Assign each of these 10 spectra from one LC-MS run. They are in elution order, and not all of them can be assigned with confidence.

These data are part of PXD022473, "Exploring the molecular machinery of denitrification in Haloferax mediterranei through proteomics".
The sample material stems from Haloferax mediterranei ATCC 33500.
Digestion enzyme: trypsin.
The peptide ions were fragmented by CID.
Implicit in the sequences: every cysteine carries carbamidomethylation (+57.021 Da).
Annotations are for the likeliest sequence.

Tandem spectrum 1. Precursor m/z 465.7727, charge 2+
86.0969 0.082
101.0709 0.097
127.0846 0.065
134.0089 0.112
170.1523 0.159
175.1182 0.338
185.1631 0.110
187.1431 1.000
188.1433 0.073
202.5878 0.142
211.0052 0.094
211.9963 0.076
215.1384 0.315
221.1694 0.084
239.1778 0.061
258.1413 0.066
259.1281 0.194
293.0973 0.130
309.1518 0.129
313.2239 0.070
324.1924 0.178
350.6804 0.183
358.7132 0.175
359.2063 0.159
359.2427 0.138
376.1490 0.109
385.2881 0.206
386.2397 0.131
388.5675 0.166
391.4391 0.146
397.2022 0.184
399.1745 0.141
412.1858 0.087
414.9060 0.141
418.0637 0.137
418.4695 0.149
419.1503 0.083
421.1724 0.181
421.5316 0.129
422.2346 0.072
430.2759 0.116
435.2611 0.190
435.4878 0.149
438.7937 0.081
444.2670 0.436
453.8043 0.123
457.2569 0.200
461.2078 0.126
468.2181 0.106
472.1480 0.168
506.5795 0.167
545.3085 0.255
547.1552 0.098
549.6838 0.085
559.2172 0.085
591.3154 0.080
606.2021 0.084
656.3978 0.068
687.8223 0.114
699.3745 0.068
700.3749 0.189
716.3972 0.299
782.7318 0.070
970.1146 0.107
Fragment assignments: y1+ +R (175.1182), y3+ +AI (359.2427), y4+ +A (430.2759), y5+ +D (545.3085), y6+ +K[Carbamyl] (716.3972), y6++ (358.7132), b2+ +TL (215.1384), b3+ +K[Carbamyl] (386.2397), y6-NH3+ (699.3745), a2+ (187.1431), precursor-NH3++ (457.2569), L/I immonium (86.0969)
Assignment: TLK[Carbamyl]DAAIR 90%
PTMs: carbamylation on K3
Precursor mass error: +1.5 ppm
Measured neutral mass: 929.531 Da
Order not shown by the fragments: T1-L2, A6-I7

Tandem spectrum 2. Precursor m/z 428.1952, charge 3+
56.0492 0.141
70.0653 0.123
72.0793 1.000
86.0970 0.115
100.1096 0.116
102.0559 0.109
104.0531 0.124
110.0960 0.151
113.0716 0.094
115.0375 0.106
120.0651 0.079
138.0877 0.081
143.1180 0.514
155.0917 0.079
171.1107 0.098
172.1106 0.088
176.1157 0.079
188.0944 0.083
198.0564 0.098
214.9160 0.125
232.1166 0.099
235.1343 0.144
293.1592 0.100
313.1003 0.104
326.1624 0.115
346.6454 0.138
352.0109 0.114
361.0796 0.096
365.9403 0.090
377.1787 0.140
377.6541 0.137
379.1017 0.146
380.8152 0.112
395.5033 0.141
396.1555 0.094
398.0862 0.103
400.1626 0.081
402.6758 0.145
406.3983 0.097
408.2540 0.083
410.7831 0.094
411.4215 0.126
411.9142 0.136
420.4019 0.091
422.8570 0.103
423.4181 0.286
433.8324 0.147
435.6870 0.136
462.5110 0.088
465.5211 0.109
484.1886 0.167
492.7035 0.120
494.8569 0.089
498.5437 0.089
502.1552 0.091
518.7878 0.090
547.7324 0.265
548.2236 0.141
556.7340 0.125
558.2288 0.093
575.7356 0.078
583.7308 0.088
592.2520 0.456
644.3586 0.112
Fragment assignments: none made
Assignment: unidentified
Measured neutral mass: 1281.564 Da

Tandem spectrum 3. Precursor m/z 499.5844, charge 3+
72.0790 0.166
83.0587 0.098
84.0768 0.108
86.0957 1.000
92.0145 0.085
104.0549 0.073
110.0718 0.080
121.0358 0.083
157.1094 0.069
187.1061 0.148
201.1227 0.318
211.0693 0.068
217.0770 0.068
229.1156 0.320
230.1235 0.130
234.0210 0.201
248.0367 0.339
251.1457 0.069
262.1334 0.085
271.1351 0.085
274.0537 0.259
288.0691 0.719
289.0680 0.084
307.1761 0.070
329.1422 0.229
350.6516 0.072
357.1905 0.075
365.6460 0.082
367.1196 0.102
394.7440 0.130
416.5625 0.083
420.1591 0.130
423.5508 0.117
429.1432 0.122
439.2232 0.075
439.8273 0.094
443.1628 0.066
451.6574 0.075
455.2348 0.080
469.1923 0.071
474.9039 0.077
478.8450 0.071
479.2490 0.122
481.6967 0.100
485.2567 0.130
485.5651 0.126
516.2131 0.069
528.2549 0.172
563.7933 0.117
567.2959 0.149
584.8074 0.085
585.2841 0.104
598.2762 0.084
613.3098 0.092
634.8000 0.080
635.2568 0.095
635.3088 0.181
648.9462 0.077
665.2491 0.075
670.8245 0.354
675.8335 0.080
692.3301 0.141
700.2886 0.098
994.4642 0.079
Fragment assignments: y6+ (700.2886), y6++ (350.6516), y9++ +AK[Carbamyl]L (528.2549), y10++ +N (585.2841), y12++ +DV (692.3301), b2+ +ID (229.1156), a2+ (201.1227), internal NAK[Carbamyl] (357.1905), V immonium (72.0790), L/I immonium (86.0957), H immonium (110.0718)
Assignment: IDVNAK[Carbamyl]LGHDEDK 20%; else IDVNAKLGHDEDK[Carbamyl] 10%
Same sequence; the site is what is uncertain.
Measured neutral mass: 1495.731 Da

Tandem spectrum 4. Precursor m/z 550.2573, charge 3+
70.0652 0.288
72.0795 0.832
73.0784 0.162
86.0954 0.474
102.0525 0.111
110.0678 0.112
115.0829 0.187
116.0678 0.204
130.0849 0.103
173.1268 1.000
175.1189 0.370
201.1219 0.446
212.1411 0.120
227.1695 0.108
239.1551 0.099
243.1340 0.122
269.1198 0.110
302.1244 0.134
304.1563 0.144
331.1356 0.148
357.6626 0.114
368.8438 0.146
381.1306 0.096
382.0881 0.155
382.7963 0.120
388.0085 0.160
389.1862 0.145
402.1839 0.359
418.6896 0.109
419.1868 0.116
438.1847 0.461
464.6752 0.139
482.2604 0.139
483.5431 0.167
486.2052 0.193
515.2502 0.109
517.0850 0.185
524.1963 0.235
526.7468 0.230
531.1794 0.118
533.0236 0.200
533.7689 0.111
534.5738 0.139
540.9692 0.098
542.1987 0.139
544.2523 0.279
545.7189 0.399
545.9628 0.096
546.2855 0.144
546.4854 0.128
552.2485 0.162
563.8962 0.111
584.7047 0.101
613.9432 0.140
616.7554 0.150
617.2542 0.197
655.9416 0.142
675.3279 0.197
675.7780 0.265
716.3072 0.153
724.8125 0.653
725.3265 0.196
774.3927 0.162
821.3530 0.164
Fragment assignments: y1+ +R (175.1189), y2+ +E (304.1563), y4+ +EL (546.2855), y5+ +E (675.3279), y6+ +V (774.3927), y12++ (724.8125), y12+++ (483.5431), b2+ +SI (201.1219), b5+ +VGE[Cation:Ca] (524.1963), b6++ +H (331.1356), b8++ +VD (438.1847), b10++ +VE (552.2485), b11++ +E (616.7554), y12-NH3++ (716.3072), a2+ (173.1268), precursor-H2O+++ (544.2523), internal EL (243.1340), V immonium (72.0795), L/I immonium (86.0954), H immonium (110.0678), b11++ iso1 (617.2542)
Assignment: SIVGEHVDVEELER with a calcium ion in place of two protons (+37.947 Da); the site is not settled 90%
Measured neutral mass: 1647.750 Da

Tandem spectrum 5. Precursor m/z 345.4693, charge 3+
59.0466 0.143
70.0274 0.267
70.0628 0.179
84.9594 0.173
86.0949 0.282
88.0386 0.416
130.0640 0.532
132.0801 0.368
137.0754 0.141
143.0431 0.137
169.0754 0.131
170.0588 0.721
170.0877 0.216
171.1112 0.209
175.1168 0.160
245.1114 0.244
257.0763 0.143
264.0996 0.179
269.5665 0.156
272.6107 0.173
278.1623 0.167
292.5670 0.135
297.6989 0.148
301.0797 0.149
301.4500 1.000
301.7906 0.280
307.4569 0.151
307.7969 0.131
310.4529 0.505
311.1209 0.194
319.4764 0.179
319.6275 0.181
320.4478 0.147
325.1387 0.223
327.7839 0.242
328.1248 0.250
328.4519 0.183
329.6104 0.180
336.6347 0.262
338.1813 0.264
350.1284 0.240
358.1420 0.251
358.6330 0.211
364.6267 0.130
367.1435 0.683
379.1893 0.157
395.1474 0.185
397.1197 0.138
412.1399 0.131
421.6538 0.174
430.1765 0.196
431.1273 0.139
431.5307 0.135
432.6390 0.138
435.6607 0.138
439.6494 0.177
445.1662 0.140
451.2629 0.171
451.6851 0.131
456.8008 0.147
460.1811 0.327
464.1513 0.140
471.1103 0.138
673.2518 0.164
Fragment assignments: y1+ +R (175.1168), y2+ +Y (338.1813), y3+ +L (451.2629), y5++ +E[Cation:Ca]D (367.1435), y6++ +W (460.1811), y5-H2O++ (358.1420), y5-NH3++ (358.6330), a1+ (88.0386), L/I immonium (86.0949)
Assignment: DWEDLYR with a calcium ion in place of two protons (+37.947 Da) (unlocalised) 90%
Measured neutral mass: 1033.386 Da

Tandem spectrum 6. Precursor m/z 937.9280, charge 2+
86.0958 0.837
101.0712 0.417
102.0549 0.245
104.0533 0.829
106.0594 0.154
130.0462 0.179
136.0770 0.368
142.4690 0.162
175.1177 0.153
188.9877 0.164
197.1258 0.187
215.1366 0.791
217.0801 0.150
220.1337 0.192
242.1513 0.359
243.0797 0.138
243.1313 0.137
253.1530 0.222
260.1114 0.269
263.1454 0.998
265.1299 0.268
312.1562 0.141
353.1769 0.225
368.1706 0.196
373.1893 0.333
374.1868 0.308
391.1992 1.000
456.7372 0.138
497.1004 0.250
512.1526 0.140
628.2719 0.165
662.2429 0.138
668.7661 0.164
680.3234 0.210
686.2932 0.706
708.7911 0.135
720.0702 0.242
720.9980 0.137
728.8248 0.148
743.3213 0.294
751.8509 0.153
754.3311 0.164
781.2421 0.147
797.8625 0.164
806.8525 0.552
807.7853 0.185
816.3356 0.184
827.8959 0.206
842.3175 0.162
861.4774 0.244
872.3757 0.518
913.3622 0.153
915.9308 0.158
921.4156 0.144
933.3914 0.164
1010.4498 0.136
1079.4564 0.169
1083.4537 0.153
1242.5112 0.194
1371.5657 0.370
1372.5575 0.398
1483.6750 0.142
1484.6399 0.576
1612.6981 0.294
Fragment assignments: y2+ +ML (263.1454), y3+ +Q (391.1992), b2+ +EL (243.1313), b9+ (1079.4564), b10+ +Y (1242.5112), b11+ +E (1371.5657), b11++ (686.2932), b12+ +I (1484.6399), b13+ +Q (1612.6981), b13++ (806.8525), b14++ +M (872.3757), y3-H2O+ (373.1893), y11-H2O++ (728.8248), b3-H2O+ (312.1562), b13-H2O++ (797.8625), a1+ (102.0549), a2+ (215.1366), L/I immonium (86.0958), Q immonium (101.0712), M immonium (104.0533), Y immonium (136.0770), b11+ iso1 (1372.5575)
Assignment: ELSAEYDRDYEIQML 99%
PTMs: none
Precursor mass error: +0.6 ppm
Measured neutral mass: 1873.841 Da
Order not shown by the fragments: E1-L2, S3-D9

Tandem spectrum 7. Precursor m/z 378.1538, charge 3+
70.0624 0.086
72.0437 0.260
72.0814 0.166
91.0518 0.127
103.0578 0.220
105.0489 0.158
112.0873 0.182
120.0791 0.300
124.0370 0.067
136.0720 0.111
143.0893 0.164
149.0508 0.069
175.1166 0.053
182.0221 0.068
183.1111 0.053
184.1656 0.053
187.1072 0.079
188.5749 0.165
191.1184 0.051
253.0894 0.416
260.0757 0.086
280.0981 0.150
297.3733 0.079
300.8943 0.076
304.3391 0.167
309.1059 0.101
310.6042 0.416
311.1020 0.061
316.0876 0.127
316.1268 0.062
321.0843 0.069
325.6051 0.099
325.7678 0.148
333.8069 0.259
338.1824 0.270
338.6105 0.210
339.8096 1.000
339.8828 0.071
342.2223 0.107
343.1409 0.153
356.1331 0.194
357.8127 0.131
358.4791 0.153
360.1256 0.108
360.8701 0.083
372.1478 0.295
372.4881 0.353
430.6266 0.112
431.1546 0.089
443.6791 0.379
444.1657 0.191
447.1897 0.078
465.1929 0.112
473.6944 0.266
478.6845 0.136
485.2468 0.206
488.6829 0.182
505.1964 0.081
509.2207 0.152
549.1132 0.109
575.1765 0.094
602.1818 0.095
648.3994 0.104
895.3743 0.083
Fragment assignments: y1+ +R (175.1166), y2+ +Y (338.1824), y3+ +F (485.2468), y6++ +FFE[Cation:Ca] (473.6944), y7++ +A (509.2207), y7+++ (339.8096), b3-H2O+ (316.1268), precursor-H2O+++ (372.1478), R-NH3 immonium (112.0873), F immonium (120.0791)
Assignment: DAFFEFYR, carrying a calcium ion in place of two protons (+37.947 Da) at an undetermined site 55%
Measured neutral mass: 1131.440 Da

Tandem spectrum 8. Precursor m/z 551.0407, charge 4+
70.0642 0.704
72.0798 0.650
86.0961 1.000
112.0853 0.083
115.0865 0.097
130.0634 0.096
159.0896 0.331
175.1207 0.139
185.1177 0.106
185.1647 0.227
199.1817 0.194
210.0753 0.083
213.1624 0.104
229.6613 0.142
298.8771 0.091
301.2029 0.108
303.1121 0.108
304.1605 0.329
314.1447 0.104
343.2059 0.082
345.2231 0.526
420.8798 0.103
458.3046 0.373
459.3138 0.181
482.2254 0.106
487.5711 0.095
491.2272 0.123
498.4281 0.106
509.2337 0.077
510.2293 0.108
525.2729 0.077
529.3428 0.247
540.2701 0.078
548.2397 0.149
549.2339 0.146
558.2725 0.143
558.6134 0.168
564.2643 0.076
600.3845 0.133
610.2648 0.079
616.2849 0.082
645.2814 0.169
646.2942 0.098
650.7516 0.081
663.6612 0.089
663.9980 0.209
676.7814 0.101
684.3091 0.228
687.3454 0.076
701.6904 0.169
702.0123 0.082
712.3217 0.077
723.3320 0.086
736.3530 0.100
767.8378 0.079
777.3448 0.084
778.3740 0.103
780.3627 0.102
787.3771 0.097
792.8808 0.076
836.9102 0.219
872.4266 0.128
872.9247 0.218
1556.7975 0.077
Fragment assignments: y1+ +R (175.1207), y3+ +GL (345.2231), y4+ +L (458.3046), y4++ (229.6613), y5+ +A (529.3428), y6+ +A (600.3845), y18+++ (663.6612), b2+ +VL (213.1624), b10++ (616.2849), b15++ (836.9102), b15+++ (558.2725), b16++ +A (872.4266), y14-NH3++ (736.3530), a2+ (185.1647), V immonium (72.0798), L/I immonium (86.0961), y18+++ iso1 (663.9980), b16++ iso1 (872.9247)
Assignment: VLVTHYDLDHVGTLAALGLR + a calcium ion in place of two protons (+37.947 Da) (site open) 40%
Measured neutral mass: 2200.134 Da

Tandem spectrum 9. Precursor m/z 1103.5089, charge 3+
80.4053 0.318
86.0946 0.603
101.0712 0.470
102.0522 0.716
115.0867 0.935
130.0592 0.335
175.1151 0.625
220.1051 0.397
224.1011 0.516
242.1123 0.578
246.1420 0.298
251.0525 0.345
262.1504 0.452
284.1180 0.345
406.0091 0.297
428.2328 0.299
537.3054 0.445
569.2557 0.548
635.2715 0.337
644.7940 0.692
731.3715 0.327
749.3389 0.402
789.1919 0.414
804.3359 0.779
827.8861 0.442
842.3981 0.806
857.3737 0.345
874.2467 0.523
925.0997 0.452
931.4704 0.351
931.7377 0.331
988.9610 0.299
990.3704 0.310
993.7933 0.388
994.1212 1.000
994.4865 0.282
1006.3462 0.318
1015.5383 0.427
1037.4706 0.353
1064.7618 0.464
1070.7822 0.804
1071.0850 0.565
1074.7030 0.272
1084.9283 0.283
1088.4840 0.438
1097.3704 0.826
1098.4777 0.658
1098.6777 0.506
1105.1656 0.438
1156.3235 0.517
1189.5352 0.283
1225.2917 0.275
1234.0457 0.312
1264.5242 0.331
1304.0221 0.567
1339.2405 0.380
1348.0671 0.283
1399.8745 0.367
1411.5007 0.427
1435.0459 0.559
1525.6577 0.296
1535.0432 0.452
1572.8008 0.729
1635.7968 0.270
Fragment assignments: none made
Assignment: unidentified
Measured neutral mass: 3307.505 Da

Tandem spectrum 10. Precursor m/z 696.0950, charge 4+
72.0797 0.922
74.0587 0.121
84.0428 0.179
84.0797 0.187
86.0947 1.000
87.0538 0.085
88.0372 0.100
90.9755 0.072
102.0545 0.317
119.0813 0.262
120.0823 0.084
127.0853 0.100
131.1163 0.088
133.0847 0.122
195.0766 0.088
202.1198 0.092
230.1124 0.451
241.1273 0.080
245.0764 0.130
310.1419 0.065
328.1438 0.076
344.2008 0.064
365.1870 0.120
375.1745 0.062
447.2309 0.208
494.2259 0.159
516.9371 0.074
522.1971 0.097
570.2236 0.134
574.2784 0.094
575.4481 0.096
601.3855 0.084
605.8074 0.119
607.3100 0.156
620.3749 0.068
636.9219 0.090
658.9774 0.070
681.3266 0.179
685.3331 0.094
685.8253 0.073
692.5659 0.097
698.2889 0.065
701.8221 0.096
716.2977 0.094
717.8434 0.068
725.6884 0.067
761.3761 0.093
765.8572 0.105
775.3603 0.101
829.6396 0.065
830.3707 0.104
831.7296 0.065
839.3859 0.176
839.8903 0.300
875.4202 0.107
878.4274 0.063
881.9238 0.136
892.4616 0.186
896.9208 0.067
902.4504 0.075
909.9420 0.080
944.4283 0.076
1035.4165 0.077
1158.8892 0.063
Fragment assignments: y1++ +K (74.0587), y3+ +SM (365.1870), y4+ +E (494.2259), y5+ +L (607.3100), y7+ +NK[Carbamyl] (892.4616), b2+ +TQ (230.1124), b14++ (839.3859), b18+++ (725.6884), y6-NH3+ (761.3761), y7-NH3+ (875.4202), b8-H2O+ (944.4283), b13-H2O++ (765.8572), b14-H2O++ (830.3707), a2+ (202.1198), internal DE (245.0764), V immonium (72.0797), K-NH3 immonium (84.0797), L/I immonium (86.0947), N immonium (87.0538), E immonium (102.0545), F immonium (120.0823), b14++ iso1 (839.8903)
Assignment: TQEFVDELDDKLDEIVNK[Carbamyl]LESMK 40%
Measured neutral mass: 2780.351 Da